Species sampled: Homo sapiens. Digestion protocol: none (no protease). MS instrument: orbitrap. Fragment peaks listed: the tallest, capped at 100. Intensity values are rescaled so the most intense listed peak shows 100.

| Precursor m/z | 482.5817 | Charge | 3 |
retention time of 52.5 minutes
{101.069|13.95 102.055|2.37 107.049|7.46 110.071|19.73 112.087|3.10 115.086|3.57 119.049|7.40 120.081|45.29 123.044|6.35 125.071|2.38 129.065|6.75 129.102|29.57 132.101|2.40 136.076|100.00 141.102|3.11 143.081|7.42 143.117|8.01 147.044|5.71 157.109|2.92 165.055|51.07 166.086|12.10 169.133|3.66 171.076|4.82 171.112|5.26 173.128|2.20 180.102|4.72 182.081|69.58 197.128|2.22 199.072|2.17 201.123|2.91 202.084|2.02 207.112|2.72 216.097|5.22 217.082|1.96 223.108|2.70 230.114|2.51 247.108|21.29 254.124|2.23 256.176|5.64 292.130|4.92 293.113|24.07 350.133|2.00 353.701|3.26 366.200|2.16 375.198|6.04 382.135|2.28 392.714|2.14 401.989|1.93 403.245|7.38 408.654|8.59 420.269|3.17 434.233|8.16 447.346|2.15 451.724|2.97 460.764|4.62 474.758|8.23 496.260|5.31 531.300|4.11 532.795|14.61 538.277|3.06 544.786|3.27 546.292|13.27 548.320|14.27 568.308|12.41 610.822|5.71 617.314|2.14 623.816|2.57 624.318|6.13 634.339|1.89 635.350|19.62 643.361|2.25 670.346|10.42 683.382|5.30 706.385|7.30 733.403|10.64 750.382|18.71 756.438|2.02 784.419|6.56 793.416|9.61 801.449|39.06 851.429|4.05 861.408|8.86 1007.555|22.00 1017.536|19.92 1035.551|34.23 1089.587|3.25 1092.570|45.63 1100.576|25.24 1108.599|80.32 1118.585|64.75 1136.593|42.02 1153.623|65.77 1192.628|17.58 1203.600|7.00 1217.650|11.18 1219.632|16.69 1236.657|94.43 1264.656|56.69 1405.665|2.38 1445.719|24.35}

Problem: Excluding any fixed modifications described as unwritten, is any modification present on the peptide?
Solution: Nope.

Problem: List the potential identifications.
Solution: RVFQNRFSTQY (confidence 99%)

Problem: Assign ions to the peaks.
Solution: immonium Y = 136.076, a10 = 1236.657, a9 = 1108.599, y1 = 182.081, b9-H2O = 1118.585, b10 = 1264.656, b2-NH3²⁺ = 120.081, b9 = 1136.593, b6 = 801.449, b8 = 1035.551, precursor = 1445.719, y2-NH3 = 293.113, a8 = 1007.555, b8-H2O = 1017.536, b7²⁺ = 474.758, b3 = 403.245, b6-NH3 = 784.419, b10-NH3²⁺ = 624.318, b2 = 256.176, y2-H2O = 292.130, b4 = 531.300, immonium R-NH3 = 112.087, b10-H2O²⁺ = 623.816, b6-NH3²⁺ = 392.714

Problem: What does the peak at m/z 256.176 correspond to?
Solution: Assignment for m/z 256.176: b2, i.e. the first 2 residues (RV), charge 1+.

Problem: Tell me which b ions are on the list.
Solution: b2, b3, b4, b6, b7, b8, b9 and b10.

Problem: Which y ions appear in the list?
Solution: y1.

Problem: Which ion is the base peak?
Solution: Identity of m/z 136.076: immonium Y - the immonium ion of tyrosine.